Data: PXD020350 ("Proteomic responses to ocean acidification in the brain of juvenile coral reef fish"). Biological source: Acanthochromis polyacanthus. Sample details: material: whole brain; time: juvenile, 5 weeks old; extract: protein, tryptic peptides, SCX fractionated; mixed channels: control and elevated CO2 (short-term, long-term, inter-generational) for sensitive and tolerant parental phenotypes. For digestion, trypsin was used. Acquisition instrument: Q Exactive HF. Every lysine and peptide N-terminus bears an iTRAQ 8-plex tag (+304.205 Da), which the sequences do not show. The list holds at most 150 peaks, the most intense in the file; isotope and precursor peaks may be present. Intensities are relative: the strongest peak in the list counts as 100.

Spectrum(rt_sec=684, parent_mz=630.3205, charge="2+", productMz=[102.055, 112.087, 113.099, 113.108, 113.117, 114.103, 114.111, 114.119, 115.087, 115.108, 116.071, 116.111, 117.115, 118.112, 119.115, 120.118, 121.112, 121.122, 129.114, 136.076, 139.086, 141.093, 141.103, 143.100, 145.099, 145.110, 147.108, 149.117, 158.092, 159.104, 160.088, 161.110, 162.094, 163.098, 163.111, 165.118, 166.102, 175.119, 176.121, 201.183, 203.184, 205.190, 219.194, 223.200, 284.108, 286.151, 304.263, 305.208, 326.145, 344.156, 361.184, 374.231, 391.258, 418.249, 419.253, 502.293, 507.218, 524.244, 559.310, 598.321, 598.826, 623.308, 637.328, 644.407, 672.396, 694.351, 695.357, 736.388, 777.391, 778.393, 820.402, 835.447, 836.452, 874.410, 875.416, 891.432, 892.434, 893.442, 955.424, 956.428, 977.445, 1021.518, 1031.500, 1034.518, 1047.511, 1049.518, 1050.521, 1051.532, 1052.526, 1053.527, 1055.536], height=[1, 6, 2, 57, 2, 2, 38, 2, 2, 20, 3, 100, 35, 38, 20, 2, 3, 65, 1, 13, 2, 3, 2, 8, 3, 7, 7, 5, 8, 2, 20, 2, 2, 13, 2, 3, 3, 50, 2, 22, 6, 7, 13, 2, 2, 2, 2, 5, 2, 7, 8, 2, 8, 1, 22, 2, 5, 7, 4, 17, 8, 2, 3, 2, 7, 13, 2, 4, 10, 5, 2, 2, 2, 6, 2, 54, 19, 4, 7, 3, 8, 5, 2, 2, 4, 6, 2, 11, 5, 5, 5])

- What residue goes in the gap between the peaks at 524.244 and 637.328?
  The residue matching the gap of 113.084 is leucine or isoleucine (L/I), residue mass 113.084.

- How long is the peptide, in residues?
  8 residues long.

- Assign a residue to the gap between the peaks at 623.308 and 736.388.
  The match is leucine or isoleucine (L/I): gap 113.080, residue mass 113.084.

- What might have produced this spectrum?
  #1 NM[Oxidation]GLYGER, probability 99%

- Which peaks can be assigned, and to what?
  y1+ (175.119), y3+ (361.184), y4+ (524.244), y5+ (637.328), y6+ (694.351), b1+ (419.253), b3+ (623.308), b4+ (736.388), y1-NH3+ (158.092), y2-H2O+ (286.151), y3-NH3+ (344.156), y4-NH3+ (507.218), y7-CH4SO+ (777.391), b2-CH4SO+ (502.293), b3-CH4SO+ (559.310), b4-CH4SO+ (672.396), b7-CH4SO+ (1021.518), a1+ (391.258), parent-CH4SO++ (598.321), immonium E (102.055), immonium R-NH3 (112.087), immonium R (129.114), immonium Y (136.076), tag reporter (113.108), tag reporter (113.117), tag reporter (114.103), tag reporter (114.111), tag reporter (114.119), tag reporter (115.108), tag reporter (116.111), tag reporter (117.115), tag reporter (118.112), tag reporter (119.115), tag reporter (120.118), tag reporter (121.112), tag reporter (121.122), y1+ M+1 (176.121), parent-CH4SO++ M+1 (598.826), y6+ M+1 (695.357), y7-CH4SO+ M+1 (778.393)